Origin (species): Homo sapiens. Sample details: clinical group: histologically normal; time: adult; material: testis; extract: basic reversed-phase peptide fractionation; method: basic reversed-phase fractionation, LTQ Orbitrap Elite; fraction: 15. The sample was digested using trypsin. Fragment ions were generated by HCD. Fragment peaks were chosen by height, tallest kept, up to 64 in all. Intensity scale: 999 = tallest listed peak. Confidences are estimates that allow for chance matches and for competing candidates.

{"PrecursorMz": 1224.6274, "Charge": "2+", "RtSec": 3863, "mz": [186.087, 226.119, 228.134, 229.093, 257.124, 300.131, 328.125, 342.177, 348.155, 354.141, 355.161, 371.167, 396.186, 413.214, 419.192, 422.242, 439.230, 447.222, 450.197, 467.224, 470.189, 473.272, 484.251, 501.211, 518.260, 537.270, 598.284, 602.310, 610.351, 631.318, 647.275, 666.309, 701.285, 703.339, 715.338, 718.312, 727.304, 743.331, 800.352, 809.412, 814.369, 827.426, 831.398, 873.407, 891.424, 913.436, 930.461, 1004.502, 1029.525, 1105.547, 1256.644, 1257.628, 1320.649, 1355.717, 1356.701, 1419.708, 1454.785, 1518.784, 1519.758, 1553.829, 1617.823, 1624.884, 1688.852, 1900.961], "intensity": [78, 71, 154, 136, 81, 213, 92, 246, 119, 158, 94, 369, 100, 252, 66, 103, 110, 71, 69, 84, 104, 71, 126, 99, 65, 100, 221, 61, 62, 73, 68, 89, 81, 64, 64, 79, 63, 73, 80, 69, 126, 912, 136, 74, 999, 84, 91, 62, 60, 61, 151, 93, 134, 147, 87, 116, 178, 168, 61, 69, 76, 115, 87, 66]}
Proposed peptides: {"INNAAFEAVVVTNTIPQEDKM[+15.9949]K": "98%"}
Mods: oxidation on M21
Theoretical neutral mass: 2447.2366 Da
Precursor error: +1.5 ppm
Matched intensity: 79%
Source protein: Ribose-phosphate pyrophosphokinase 2 (PRPS2, P11908)
Precursor neutral mass: 2447.240 Da
Order not fixed by the main ion series: I1-N2, E7-A8, T12-N13, P16-Q17, K20-K22
Assigned peaks:
* 891.424 = y_7
* 827.426 = y_7-CH4SO
* 371.167 = int. NNAA
* 413.214 = b_4
* 342.177 = b_3
* 598.284 = int. PQEDK
* 300.131 = int. NNA
* 1454.785 = y_13-CH4SO
* 1518.784 = y_13
* 228.134 = b_2
* 1256.644 = y_11-CH4SO
* 1355.717 = y_12-CH4SO
* 229.093 = int. NN
* 831.398 = b_8
* 1320.649 = y_11
* 484.251 = b_5
* 814.369 = b_8-NH3
* 348.155 = int. AFE
* 1419.708 = y_12
* 1624.884 = y_15-CH4SO
* 470.189 = int. PQED
* 422.242 = y_3
* 396.186 = b_4-NH3
* 537.270 = y_4
* 355.161 = int. PQE
* 930.461 = b_9
* 666.309 = y_5
* 913.436 = b_9-NH3
* 467.224 = b_5-NH3
* 257.124 = int. NAA
* 186.087 = int. NA
* 873.407 = y_7-H2O
* 743.331 = b_7-NH3
* 631.318 = b_6
* 473.272 = y_4-CH4SO
* 226.119 = int. PQ
* 447.222 = int. FEAV
* 419.192 = int. AAFE
* 1004.502 = y_8
* 1105.547 = y_9
* 602.310 = y_5-CH4SO
* 1029.525 = b_10